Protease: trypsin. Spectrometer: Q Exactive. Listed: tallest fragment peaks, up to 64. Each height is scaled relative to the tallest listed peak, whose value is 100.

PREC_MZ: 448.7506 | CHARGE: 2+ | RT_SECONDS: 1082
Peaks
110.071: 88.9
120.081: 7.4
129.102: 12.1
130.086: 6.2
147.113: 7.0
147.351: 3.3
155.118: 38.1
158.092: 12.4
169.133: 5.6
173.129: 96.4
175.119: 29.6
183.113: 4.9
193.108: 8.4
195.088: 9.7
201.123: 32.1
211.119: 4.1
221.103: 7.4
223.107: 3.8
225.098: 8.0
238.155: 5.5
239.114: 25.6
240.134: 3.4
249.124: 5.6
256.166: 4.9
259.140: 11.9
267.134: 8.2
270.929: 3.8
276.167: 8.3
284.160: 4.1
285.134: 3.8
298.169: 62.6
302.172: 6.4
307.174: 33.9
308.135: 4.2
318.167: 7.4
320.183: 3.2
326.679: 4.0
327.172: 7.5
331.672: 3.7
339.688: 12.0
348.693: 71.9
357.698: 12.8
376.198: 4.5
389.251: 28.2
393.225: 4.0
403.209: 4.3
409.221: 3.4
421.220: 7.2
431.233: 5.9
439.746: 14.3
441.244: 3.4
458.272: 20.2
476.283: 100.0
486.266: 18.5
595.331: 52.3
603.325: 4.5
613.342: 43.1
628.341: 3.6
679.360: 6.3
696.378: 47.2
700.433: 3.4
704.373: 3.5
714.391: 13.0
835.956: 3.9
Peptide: SITRELR plus a sodium ion in place of a proton (+21.982 Da), site not determined, highly likely, 90%
What each peak is: 158.092: y1-17, 173.129: a2, 175.119: y1, 183.113: b2-18, 201.123: b2, 284.160: b3-18, 298.169: y4^2+, 302.172: b3, 308.135: RE[Cation:Na] internal, 339.688: y5-18^2+, 348.693: y5^2+, 421.220: y3-18, 439.746: parent-18^2+, 441.244: b4-17, 458.272: b4, 595.331: y4, 696.378: y5, 704.373: b6-18